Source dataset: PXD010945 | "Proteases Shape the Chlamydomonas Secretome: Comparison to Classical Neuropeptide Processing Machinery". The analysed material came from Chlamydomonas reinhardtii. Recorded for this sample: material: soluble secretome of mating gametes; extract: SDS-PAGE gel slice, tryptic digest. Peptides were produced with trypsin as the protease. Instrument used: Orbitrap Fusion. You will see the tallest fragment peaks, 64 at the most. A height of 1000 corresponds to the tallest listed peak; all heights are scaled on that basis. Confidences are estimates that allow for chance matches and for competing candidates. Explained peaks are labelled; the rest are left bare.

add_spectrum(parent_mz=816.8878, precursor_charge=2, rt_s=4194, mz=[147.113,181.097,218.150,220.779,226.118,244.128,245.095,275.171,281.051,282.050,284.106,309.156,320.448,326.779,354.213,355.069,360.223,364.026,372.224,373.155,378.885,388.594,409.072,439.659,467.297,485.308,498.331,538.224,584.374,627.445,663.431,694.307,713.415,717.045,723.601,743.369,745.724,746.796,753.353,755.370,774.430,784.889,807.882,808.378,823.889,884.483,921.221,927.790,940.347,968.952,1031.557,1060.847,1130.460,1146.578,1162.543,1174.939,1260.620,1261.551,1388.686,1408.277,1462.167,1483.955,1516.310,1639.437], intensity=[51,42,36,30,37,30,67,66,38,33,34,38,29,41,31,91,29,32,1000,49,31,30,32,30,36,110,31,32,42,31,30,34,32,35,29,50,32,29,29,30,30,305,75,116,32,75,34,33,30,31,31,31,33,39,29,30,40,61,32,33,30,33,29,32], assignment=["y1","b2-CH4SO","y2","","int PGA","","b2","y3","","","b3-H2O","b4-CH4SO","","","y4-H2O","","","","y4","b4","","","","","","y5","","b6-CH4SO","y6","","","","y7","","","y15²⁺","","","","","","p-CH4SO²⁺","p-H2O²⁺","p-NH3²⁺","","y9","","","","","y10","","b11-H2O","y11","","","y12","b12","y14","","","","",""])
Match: M[Oxidation]PGANDFGNEVIPGAK 0.99
Modifications: oxidation on M1 | Monoisotopic mass: 1631.7614 Da | Error: -0.2 ppm | Intensity explained: 67% | Protein match: Glucose-1-phosphate adenylyltransferase (STA6, Q9LLL6) | Protein positions: 312-327 | Taxon: Chlamydomonas reinhardtii | Precursor neutral mass: 1631.761 Da